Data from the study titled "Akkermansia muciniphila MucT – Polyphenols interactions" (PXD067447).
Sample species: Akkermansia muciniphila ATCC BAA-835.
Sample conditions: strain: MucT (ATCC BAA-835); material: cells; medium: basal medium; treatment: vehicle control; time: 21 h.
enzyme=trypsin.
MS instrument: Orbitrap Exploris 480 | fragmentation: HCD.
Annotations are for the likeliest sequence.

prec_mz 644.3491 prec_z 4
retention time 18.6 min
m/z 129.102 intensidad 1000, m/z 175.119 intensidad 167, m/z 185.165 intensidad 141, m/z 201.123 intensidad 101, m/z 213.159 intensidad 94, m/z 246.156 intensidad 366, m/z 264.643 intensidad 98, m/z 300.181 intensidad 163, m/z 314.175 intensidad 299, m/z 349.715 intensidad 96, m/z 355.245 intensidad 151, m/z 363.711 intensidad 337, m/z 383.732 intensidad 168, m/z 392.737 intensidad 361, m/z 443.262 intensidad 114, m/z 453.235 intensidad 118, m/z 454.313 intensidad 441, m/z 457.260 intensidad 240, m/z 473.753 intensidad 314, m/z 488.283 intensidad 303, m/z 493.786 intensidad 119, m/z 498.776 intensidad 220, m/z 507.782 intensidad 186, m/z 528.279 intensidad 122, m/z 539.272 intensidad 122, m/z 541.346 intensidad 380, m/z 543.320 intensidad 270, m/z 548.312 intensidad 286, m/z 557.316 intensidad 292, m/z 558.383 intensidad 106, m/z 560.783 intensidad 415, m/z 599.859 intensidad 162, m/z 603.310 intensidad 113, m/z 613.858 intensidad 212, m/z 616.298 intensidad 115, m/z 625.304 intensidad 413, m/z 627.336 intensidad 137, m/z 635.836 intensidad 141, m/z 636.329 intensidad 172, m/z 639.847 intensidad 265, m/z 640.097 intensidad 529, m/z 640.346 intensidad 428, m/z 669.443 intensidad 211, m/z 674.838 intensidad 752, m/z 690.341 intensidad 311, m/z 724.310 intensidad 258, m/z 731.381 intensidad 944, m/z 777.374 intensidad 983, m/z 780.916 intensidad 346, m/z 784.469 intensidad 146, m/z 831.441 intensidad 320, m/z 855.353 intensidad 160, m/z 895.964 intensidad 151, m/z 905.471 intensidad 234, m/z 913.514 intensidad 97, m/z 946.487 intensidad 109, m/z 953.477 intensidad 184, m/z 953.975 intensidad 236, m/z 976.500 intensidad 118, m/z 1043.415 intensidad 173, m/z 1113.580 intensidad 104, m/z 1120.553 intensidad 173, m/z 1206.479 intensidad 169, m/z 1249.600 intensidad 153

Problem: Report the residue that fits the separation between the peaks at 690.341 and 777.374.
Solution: The spacing of 87.033 matches serine (S), whose residue mass is 87.032.

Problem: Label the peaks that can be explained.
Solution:
- y1+, 175.119
- y2+, 246.156
- y4+, 488.283
- y5+, 603.310
- y6+, 690.341
- y7+, 777.374
- y8+, 905.471
- y8++, 453.235
- y9+, 976.500
- y11+, 1120.553
- y11++, 560.783
- y12+, 1249.600
- y12++, 625.304
- y13++, 674.838
- y14++, 731.381
- y15++, 780.916
- y16++, 831.441
- y17++, 895.964
- y18++, 953.477
- b3+, 355.245
- b4+, 454.313
- b5+, 541.346
- b6+, 669.443
- b7+, 784.469
- b7++, 392.737
- b8+, 913.514
- b8++, 457.260
- b9++, 507.782
- b10++, 557.316
- b11++, 613.858
- y12-H2O++, 616.298
- b7-H2O++, 383.732
- b9-H2O++, 498.776
- b10-H2O++, 548.312
- parent-H2O++++, 639.847
- parent-NH3++++, 640.097
- VI-CO internal, 185.165
- TV internal, 201.123
- VI internal, 213.159
- parent-NH3++++ iso1, 640.346
- y18++ iso1, 953.975

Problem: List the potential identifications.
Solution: RVVVSKDETVIVEGSAKSSDIEAR - near certain, 99%
Apparently also in the isolation window: HRPHVVYGMMGCMAQSK, charge 3, m/z 644.63; its peaks: b4+ 528.279, y7+ 724.310, y8+ 855.353, y10+ 1043.415, y11+ 1206.479